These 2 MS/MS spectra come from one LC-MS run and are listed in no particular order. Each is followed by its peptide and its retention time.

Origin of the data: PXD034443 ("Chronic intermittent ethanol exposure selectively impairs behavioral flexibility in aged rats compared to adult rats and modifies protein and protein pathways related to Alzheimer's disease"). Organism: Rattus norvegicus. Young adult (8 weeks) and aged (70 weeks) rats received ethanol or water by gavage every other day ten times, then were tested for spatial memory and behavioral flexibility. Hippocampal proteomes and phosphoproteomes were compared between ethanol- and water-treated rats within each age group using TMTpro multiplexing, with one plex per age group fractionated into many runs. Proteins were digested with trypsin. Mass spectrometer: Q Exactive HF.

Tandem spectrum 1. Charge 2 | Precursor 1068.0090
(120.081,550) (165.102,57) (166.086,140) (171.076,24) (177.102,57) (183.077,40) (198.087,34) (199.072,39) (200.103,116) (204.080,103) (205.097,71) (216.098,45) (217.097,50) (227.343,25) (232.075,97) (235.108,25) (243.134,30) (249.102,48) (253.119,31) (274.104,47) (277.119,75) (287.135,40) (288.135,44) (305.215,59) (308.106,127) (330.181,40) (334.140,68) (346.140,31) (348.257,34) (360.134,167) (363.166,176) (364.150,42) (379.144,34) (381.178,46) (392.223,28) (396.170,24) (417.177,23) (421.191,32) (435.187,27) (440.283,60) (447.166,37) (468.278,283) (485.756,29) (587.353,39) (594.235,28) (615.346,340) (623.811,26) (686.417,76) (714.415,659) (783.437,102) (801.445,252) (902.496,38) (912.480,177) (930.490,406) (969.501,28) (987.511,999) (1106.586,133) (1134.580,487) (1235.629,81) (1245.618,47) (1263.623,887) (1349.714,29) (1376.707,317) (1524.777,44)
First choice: (tmtpro)-YFVSEGFELFC(cam)AQSF [secure, 99%]
Interpreted peaks:
(120.081,550)[F immonium] (165.102,57)[?] (166.086,140)[y1] (171.076,24)[?] (177.102,57)[internal GF-CO] (183.077,40)[?] (198.087,34)[internal QS-H2O] (199.072,39)[?] (200.103,116)[internal AQ] (204.080,103)[internal C(cam)A-CO] (205.097,71)[internal GF] (216.098,45)[internal QS] (217.097,50)[?] (227.343,25)[?] (232.075,97)[internal C(cam)A] (235.108,25)[y2-H2O] (243.134,30)[internal EL] (249.102,48)[?] (253.119,31)[y2] (274.104,47)[internal SEG] (277.119,75)[internal FE] (287.135,40)[internal AQS] (288.135,44)[?] (305.215,59)[whole tag] (308.106,127)[internal FC(cam)] (330.181,40)[?] (334.140,68)[internal EGF] (346.140,31)[?] (348.257,34)[?] (360.134,167)[internal C(cam)AQ] (363.166,176)[y3-H2O] (364.150,42)[y3-NH3] (379.144,34)[internal FC(cam)A] (381.178,46)[y3] (392.223,28)[?] (396.170,24)[?] (417.177,23)[?] (421.191,32)[internal LFC(cam)] (435.187,27)[y4-NH3] (440.283,60)[a1] (447.166,37)[internal C(cam)AQS] (468.278,283)[b1] (485.756,29)[?] (587.353,39)[a2] (594.235,28)[y5-H2O] (615.346,340)[b2] (623.811,26)[?] (686.417,76)[a3] (714.415,659)[b3] (783.437,102)[b4-H2O] (801.445,252)[b4] (902.496,38)[a5] (912.480,177)[b5-H2O] (930.490,406)[b5] (969.501,28)[b6-H2O] (987.511,999)[b6] (1106.586,133)[a7] (1134.580,487)[b7] (1235.629,81)[a8] (1245.618,47)[b8-H2O] (1263.623,887)[b8] (1349.714,29)[?] (1376.707,317)[b9] (1524.777,44)[?]
tR = 115.6 min

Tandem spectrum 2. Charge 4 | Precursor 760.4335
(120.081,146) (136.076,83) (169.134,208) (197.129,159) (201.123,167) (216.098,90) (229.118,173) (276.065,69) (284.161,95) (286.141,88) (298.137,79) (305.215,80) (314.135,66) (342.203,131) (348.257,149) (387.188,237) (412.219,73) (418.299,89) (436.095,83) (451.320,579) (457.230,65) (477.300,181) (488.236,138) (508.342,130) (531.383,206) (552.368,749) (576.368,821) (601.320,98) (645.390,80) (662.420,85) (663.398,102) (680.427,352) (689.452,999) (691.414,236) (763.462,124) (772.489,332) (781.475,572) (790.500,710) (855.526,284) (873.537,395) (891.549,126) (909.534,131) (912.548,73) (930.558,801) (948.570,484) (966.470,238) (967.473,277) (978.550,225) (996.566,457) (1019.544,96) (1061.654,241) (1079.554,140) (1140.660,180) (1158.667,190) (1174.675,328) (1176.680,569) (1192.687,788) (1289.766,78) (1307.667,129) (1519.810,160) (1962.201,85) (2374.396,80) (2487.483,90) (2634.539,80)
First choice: (tmtpro)-TAVLTTGLDLLDLSEPVSQTQTK(tmtpro) [secure, 99%]
Interpreted peaks:
(120.081,146)[?] (136.076,83)[?] (169.134,208)[internal PV-CO] (197.129,159)[internal PV] (201.123,167)[internal LS] (216.098,90)[internal SQ] (229.118,173)[internal LD] (276.065,69)[?] (284.161,95)[internal PVS] (286.141,88)[internal GLD] (298.137,79)[?] (305.215,80)[whole tag] (314.135,66)[internal SEP] (342.203,131)[internal LDL] (348.257,149)[?] (387.188,237)[internal TGLD] (412.219,73)[internal PVSQ] (418.299,89)[?] (436.095,83)[?] (451.320,579)[y1] (457.230,65)[internal DLLD] (477.300,181)[b2] (488.236,138)[?] (508.342,130)[?] (531.383,206)[?] (552.368,749)[y2] (576.368,821)[b3] (601.320,98)[?] (645.390,80)[?] (662.420,85)[y3-H2O] (663.398,102)[y3-NH3] (680.427,352)[y3] (689.452,999)[b4] (691.414,236)[?] (763.462,124)[y4-H2O] (772.489,332)[b5-H2O] (781.475,572)[y4] (790.500,710)[b5] (855.526,284)[?] (873.537,395)[b6-H2O] (891.549,126)[b6] (909.534,131)[y5] (912.548,73)[?] (930.558,801)[b7-H2O] (948.570,484)[b7] (966.470,238)[?] (967.473,277)[?] (978.550,225)[y6-H2O] (996.566,457)[y6] (1019.544,96)[?] (1061.654,241)[b8] (1079.554,140)[?] (1140.660,180)[?] (1158.667,190)[b9-H2O] (1174.675,328)[y8-H2O] (1176.680,569)[b9] (1192.687,788)[y8] (1289.766,78)[b10] (1307.667,129)[?] (1519.810,160)[?] (1962.201,85)[?] (2374.396,80)[?] (2487.483,90)[?] (2634.539,80)[?]
tR = 100.4 min